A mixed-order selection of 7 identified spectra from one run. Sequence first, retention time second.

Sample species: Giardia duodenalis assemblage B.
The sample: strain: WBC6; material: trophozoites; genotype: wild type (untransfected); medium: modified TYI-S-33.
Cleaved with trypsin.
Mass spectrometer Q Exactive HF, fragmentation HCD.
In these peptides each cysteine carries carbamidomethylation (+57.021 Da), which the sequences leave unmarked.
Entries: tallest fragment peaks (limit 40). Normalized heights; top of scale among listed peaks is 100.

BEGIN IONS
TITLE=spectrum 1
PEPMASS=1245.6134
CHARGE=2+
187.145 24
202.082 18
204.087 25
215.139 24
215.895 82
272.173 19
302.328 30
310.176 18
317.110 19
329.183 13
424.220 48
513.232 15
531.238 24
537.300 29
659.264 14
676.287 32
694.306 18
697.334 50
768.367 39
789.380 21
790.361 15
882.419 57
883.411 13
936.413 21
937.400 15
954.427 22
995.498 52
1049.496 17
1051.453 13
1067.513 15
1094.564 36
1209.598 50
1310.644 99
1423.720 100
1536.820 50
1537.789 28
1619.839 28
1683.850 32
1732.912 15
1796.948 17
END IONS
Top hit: TLNSDYLM[Oxidation]ILTDVLNACINYK - 99%
Matched peaks:
* 187.145 = a2
* 202.082 = internal-NS
* 215.139 = b2
* 310.176 = y2
* 317.110 = internal-NSD
* 329.183 = b3
* 424.220 = y3
* 513.232 = b5-H2O
* 531.238 = b5
* 537.300 = y4
* 676.287 = b6-H2O
* 694.306 = b6
* 697.334 = y5
* 768.367 = y6
* 789.380 = b7-H2O
* 790.361 = b7-NH3
* 882.419 = y7
* 936.413 = b8-H2O
* 937.400 = b8-NH3
* 954.427 = b8
* 995.498 = y8
* 1049.496 = b9-H2O
* 1067.513 = b9
* 1094.564 = y9
* 1209.598 = y10
* 1310.644 = y11
* 1423.720 = y12
* 1536.820 = y13
* 1619.839 = y14-CH4SO
* 1683.850 = y14
* 1796.948 = y15
RT: 68.0 min

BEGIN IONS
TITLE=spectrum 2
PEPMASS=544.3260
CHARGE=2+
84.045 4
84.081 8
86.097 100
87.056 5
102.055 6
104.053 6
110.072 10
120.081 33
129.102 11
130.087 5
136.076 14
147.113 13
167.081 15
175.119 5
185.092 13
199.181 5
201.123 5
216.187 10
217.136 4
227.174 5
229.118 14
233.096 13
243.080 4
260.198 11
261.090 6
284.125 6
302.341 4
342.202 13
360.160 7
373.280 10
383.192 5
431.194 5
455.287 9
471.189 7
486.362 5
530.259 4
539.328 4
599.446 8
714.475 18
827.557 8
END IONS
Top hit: EMIDLILLK - 99%
Matched peaks:
* 84.045 = imm E-H2O
* 84.081 = imm K-NH3
* 86.097 = imm L/I
* 102.055 = a1
* 104.053 = imm M
* 129.102 = y1-H2O
* 130.087 = y1-NH3
* 147.113 = y1
* 199.181 = internal-LI-CO
* 201.123 = internal-ID-CO
* 227.174 = internal-LI
* 229.118 = internal-ID
* 233.096 = a2
* 243.080 = b2-H2O
* 260.198 = y2
* 261.090 = b2
* 342.202 = internal-IDL
* 360.160 = internal-MID
* 373.280 = y3
* 455.287 = internal-IDLI
* 471.189 = b4-H2O
* 486.362 = y4
* 599.446 = y5
* 714.475 = y6
* 827.557 = y7
RT: 51.5 min

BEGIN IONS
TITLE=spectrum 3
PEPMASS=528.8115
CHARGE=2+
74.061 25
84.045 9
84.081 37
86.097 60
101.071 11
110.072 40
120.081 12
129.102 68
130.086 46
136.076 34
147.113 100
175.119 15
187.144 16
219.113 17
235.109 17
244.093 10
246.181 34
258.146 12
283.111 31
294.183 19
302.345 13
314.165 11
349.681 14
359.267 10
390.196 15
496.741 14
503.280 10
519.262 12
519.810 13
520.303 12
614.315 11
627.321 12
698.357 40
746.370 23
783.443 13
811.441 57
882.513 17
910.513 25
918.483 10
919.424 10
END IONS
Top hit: QRENVALVK - 98%
Matched peaks:
* 84.045 = imm E-H2O
* 84.081 = imm K-NH3
* 86.097 = imm L/I
* 101.071 = a1
* 129.102 = y1-H2O
* 130.086 = y1-NH3
* 147.113 = y1
* 244.093 = internal-EN
* 246.181 = y2
* 314.165 = b5++
* 349.681 = b6++
* 359.267 = y3
* 519.810 = precursor-H2O++
* 520.303 = precursor-NH3++
* 627.321 = b5
* 698.357 = b6
* 783.443 = a7
* 811.441 = b7
* 882.513 = a8
* 910.513 = b8
RT: 16.0 min

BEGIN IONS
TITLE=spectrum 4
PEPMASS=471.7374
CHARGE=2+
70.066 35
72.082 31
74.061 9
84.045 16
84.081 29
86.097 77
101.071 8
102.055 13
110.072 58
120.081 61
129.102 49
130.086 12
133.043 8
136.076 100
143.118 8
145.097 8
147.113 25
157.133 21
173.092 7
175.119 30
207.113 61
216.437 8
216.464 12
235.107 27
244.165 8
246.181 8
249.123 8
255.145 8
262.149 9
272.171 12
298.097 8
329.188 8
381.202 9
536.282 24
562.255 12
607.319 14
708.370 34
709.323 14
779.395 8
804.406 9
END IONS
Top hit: YATATYPR - 99%
Matched peaks:
* 70.066 = imm P
* 74.061 = imm T
* 136.076 = imm Y
* 175.119 = y1
* 207.113 = a2
* 235.107 = b2
* 255.145 = y2-NH3
* 272.171 = y2
* 381.202 = y7-H2O++
* 536.282 = y4
* 607.319 = y5
* 708.370 = y6
RT: 17.3 min

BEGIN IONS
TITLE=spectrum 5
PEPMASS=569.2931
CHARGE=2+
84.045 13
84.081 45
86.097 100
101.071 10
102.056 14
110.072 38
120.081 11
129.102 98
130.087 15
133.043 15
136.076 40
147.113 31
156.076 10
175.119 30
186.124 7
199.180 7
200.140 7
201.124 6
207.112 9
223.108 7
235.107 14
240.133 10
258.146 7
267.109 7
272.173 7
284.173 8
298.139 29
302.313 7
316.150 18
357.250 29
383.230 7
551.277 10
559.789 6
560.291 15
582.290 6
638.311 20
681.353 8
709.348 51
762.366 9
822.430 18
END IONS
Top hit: DSLIASSSTTR - 99%
Matched peaks:
* 86.097 = imm L/I
* 175.119 = y1
* 298.139 = b3-H2O
* 316.150 = b3
* 551.277 = y5
* 560.291 = precursor-H2O++
* 638.311 = y6
* 709.348 = y7
* 822.430 = y8
RT: 19.6 min

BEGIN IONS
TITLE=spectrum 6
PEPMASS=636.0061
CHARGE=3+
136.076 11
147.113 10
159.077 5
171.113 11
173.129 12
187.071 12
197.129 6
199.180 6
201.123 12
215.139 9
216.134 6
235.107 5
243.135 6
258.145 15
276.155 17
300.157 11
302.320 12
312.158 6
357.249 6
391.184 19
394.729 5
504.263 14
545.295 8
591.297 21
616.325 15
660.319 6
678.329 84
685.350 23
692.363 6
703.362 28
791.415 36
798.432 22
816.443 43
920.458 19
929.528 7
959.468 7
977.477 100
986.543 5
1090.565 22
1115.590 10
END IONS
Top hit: SKETVASIIGEISSLDEK - 99%
Matched peaks:
* 147.113 = y1
* 159.077 = internal-AS
* 171.113 = internal-VA
* 173.129 = internal-TV-CO
* 187.071 = internal-GE
* 201.123 = internal-TV
* 215.139 = internal-EI-CO
* 216.134 = b2
* 243.135 = internal-EI
* 258.145 = y2-H2O
* 276.155 = y2
* 300.157 = b6-NH3++
* 391.184 = y3
* 504.263 = y4
* 545.295 = b5
* 591.297 = y5
* 616.325 = b6
* 660.319 = y6-H2O
* 678.329 = y6
* 685.350 = b7-H2O
* 703.362 = b7
* 791.415 = y7
* 798.432 = b8-H2O
* 816.443 = b8
* 920.458 = y8
* 929.528 = b9
* 959.468 = y9-H2O
* 977.477 = y9
* 986.543 = b10
* 1090.565 = y10
* 1115.590 = b11
RT: 51.6 min

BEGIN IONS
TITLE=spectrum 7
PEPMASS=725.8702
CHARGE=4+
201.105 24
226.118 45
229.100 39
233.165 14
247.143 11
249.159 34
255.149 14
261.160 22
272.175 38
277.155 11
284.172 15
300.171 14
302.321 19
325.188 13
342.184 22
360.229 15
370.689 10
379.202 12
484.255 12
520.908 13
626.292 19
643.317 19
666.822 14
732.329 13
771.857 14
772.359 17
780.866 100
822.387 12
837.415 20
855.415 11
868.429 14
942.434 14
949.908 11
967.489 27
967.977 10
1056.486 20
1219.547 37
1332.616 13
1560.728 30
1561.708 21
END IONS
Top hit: WLTAGNPQVFLLPMIYNSGTHFEHK - 99%
Matched peaks:
* 201.105 = internal-PM-CO
* 226.118 = internal-PQ
* 229.100 = internal-PM
* 233.165 = internal-FL-CO
* 247.143 = internal-VF
* 249.159 = internal-IY-CO
* 261.160 = internal-FL
* 272.175 = a2
* 277.155 = internal-IY
* 284.172 = y2
* 300.171 = b2
* 325.188 = internal-PQV
* 342.184 = internal-LPM
* 360.229 = internal-VFL
* 520.908 = y13+++
* 626.292 = b6-NH3
* 643.317 = b6
* 666.822 = y11++
* 732.329 = y12++
* 771.857 = y13-H2O++
* 772.359 = y13-NH3++
* 780.866 = y13++
* 837.415 = y14++
* 855.415 = y7
* 868.429 = b8
* 942.434 = y8
* 967.489 = b9
* 1056.486 = y9
* 1219.547 = y10
* 1332.616 = y11
* 1560.728 = y13
RT: 58.7 min